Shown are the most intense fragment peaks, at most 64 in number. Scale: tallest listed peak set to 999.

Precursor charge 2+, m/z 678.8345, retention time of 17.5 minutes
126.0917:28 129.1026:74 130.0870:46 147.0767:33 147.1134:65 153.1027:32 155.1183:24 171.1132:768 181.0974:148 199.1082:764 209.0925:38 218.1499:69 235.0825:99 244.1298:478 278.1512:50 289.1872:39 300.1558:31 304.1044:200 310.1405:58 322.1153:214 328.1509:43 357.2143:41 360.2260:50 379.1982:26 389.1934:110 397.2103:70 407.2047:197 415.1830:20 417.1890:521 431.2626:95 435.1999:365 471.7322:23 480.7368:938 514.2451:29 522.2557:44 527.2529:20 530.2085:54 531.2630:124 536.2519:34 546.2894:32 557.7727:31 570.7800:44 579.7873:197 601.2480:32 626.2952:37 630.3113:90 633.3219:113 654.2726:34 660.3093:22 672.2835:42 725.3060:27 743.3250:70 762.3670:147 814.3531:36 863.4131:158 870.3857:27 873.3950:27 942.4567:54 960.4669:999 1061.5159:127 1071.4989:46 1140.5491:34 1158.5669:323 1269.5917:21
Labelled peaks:
y1: 147.1134
y2: 218.1499
y3: 289.1872
y4: 360.2260
y5: 431.2626
y6: 546.2894
y7: 633.3219
y8: 762.3670
y9: 863.4131
y10: 960.4669
y10++: 480.7368
y11: 1061.5159
y11++: 531.2630
y12: 1158.5669
y12++: 579.7873
y13++: 630.3113
b2: 199.1082
b4: 397.2103
y1-H2O: 129.1026
y1-NH3: 130.0870
y10-H2O: 942.4567
y10-H2O++: 471.7322
y11-H2O++: 522.2557
y12-H2O: 1140.5491
y12-H2O++: 570.7800
b2-H2O: 181.0974
b3-H2O: 278.1512
b4-H2O: 379.1982
a2: 171.1132
int(TPT): 300.1558
int(PTE-H2O): 310.1405
int(PTE): 328.1509
int(PTES): 415.1830
int(PTESD): 530.2085
int(PTESDA): 601.2480
Ranking:
#1 PTPTPTESDAAAAK (prob. 0.99)
Mass error: -1.8 ppm
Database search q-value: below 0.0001
Source protein: DNA-directed RNA polymerase III subunit RPC6 (FUG_LOCUS258138, A0A4E9DIG0)
Organism: Gibberella zeae
Order not fixed by the main ion series: none

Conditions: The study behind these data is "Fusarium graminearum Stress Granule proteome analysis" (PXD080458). Organism of origin: Fusarium graminearum. Sample conditions: extract: stress granule-enriched fraction. Protease for the digest: trypsin. Recorded on Q Exactive.